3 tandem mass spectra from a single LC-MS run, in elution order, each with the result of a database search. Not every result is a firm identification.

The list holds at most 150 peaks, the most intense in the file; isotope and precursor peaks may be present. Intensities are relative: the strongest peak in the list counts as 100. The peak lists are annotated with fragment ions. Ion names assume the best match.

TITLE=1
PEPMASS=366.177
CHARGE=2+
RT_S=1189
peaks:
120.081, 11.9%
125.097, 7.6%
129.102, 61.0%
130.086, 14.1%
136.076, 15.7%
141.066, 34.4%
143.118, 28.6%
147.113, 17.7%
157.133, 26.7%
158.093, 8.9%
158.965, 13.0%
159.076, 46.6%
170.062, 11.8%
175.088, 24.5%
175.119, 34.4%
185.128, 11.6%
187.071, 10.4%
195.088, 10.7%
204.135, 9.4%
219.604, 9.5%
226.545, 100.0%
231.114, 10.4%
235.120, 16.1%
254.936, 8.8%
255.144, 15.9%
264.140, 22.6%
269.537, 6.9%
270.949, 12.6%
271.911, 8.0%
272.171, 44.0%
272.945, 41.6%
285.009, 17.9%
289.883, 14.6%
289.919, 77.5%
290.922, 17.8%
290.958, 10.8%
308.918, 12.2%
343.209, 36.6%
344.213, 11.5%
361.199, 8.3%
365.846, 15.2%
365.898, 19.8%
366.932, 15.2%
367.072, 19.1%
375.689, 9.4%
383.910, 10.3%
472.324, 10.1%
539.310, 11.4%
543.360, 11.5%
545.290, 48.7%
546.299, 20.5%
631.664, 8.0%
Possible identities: no confident match

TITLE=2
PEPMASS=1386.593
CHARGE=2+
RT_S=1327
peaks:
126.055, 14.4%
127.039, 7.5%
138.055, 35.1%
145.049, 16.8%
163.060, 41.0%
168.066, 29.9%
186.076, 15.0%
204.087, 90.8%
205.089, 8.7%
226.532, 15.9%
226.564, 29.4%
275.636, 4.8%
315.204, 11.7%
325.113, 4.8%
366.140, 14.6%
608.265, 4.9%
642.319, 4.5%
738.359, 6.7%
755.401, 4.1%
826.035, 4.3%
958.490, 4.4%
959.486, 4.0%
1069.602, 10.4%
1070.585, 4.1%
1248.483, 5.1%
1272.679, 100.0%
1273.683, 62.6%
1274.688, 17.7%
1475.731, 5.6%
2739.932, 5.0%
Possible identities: no peptide assigned

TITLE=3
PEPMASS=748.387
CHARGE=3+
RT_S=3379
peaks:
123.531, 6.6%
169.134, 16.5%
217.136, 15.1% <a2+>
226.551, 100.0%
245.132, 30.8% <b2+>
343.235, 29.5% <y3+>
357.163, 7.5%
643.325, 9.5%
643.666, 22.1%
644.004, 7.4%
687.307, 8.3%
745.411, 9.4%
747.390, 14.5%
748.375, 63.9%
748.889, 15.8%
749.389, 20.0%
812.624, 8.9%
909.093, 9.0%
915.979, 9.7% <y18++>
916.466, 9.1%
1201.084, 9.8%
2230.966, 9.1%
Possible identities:
1. LMAPGVADIEGSTHGHDVIPVK, about even

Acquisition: Sample species: Fomitopsis pinicola. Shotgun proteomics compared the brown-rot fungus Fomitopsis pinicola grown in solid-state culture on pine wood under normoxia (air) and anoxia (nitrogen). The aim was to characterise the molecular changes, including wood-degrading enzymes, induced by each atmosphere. Digested with trypsin. Measured on Orbitrap Exploris 480.